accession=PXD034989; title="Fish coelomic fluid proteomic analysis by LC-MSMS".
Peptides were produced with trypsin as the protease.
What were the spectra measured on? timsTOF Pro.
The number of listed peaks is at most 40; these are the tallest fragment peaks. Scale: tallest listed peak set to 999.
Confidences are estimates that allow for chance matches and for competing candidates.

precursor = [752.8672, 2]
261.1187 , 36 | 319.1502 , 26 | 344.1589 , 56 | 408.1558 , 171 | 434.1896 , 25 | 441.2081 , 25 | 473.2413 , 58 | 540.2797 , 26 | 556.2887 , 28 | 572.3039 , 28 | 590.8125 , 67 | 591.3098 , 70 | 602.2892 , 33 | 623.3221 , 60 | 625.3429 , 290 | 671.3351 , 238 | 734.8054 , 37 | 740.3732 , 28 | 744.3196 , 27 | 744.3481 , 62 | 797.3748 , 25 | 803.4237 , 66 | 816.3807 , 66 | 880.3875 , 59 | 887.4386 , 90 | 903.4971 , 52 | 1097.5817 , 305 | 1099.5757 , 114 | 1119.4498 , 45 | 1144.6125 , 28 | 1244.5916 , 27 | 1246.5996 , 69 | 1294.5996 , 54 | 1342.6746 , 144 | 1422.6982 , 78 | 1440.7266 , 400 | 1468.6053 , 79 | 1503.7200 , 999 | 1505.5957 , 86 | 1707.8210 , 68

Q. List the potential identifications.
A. YPM(ox)PIFDPFHPK (0.99)

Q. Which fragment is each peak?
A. 625.3429 -> y5 | 740.3732 -> y6 | 887.4386 -> y7 | 1097.5817 -> y9 | 1244.5916 -> y10 | 671.3351 -> y11++ | 261.1187 -> b2 | 408.1558 -> b3 | 880.3875 -> b7 | 540.2797 -> y9-H2O++ | 344.1589 -> b3-CH4SO | 441.2081 -> b4-CH4SO | 744.3481 -> precursor-NH3++ | 473.2413 -> int(PIFD)

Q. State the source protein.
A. Proline-rich protein 36-like (LOC113055276, A0A6P6L0Y4, Carassius auratus), residues 338 to 349; the same sequence is also encoded elsewhere (other genes: 4).